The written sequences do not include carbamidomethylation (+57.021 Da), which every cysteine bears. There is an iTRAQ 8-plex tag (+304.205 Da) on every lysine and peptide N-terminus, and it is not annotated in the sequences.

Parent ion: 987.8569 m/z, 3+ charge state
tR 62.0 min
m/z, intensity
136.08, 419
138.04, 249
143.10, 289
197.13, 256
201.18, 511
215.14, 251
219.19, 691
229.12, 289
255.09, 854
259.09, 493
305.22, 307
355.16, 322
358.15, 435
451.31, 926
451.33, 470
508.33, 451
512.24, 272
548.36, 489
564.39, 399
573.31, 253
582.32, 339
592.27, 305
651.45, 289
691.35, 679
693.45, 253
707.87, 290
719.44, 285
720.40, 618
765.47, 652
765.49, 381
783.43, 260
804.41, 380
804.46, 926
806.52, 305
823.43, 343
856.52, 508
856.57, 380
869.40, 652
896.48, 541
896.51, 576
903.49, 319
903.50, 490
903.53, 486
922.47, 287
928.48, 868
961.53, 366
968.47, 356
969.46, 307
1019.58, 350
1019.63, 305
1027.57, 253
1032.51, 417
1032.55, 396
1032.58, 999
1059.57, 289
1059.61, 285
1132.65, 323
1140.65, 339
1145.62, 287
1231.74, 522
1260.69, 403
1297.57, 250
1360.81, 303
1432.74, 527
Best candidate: GDDVIVELDATLEDLYMGGSLK, probability 99%
Formula: C116[13C]14H213N29[15N]2O44S; Precursor mass error: -0.8 ppm; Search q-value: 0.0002; Measured neutral mass: 2960.549 Da; Stretches of unproven order: G1-V4, I5-V6, D9-T11, L12-L15, G18-S20
Annotation: {"y1": 451.31, "b4": 691.35, "y5": 765.47, "y6": 896.51, "b11": 1432.74, "b6": 903.50, "immonium Y": 136.08, "y2": 564.39, "b7": 1032.55, "y7": 1059.57, "b8": 1145.62}

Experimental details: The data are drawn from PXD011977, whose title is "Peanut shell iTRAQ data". Biological source: Arachis hypogaea. Recorded for this sample: run type: fraction series; material: shell; extract: high-pH reversed-phase peptide fraction; itraq channels: mixed treatment conditions. Protein digestion was performed with trypsin. Acquired on TripleTOF 5600.